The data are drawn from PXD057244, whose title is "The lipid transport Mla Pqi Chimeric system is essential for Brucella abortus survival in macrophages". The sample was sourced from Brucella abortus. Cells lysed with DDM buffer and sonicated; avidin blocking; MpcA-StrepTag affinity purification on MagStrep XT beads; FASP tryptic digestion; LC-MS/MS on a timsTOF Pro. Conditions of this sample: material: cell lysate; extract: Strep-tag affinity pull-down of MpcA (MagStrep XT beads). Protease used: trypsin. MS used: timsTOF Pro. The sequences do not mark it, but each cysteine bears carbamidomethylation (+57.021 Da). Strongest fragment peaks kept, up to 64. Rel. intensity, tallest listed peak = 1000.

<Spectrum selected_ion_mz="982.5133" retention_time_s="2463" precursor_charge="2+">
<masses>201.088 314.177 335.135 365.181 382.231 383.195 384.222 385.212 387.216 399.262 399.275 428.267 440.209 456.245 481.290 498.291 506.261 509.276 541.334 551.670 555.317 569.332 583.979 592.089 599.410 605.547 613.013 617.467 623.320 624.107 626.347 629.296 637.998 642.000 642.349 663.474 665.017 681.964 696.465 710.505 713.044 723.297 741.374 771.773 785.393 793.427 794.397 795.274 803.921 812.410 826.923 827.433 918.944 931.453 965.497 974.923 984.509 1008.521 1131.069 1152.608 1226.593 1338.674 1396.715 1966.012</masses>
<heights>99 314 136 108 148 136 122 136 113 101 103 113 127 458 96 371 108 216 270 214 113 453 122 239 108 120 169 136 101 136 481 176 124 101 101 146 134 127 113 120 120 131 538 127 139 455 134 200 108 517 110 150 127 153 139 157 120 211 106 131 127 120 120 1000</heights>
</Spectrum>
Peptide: IAEIAAGDAPVYGINTGFGK
Est. probability: 98%
Modified residues: none
Elemental formula: C89H138N22O28
Mass error: +3.5 ppm
Bond coverage: 10 of 19
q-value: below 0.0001
Organism: Brucella abortus
Stretches of unproven order: I1-E3, I4-A5, P10-V11, G13-I14, T16-K20
Fragment ions:
741.374  b8
812.410  b9
626.347  b7
793.427  y8
569.332  b6
498.291  b5
314.177  b3
541.334  a6
509.276  y5
1008.521  b11
383.195  int. DAPV
385.212  int. AEIA
794.397  b9-H2O
1152.608  y11
1338.674  y13
623.320  y6